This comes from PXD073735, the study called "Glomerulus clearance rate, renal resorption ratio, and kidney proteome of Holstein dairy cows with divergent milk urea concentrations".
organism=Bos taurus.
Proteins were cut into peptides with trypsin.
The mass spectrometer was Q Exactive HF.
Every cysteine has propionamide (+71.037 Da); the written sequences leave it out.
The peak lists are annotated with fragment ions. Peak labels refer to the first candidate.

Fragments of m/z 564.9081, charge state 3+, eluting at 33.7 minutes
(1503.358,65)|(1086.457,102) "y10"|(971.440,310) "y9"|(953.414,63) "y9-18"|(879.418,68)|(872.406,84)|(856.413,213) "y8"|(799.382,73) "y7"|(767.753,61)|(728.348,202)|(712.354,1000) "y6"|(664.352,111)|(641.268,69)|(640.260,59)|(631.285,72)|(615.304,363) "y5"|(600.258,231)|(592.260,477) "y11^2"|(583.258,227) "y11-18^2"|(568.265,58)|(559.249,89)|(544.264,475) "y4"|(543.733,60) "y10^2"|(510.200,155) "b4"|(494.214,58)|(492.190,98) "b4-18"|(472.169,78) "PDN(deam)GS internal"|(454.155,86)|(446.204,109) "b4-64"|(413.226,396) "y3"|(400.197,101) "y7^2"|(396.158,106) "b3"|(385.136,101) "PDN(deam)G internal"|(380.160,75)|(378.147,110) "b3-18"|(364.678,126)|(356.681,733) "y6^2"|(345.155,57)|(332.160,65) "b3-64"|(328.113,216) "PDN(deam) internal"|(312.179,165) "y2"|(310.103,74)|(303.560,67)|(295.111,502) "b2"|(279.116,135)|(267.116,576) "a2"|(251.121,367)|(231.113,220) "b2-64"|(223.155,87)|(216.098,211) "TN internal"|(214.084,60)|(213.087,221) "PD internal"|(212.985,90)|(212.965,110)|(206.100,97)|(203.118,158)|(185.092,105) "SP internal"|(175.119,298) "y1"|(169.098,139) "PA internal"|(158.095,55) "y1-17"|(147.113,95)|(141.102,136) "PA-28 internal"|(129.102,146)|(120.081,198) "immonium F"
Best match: M(ox)FTNPDN(deam)GSPAMTHR
P(correct): 99%
Modified residues: oxidation on M1 and deamidation on N7
Elemental formula: C69H105N21O25S2
Theoretical neutral mass: 1691.7032 Da
Mass error: -0.4 ppm
Taxon: Bos taurus
Observed mass: 1691.702 Da
Stretches of unproven order: M1-F2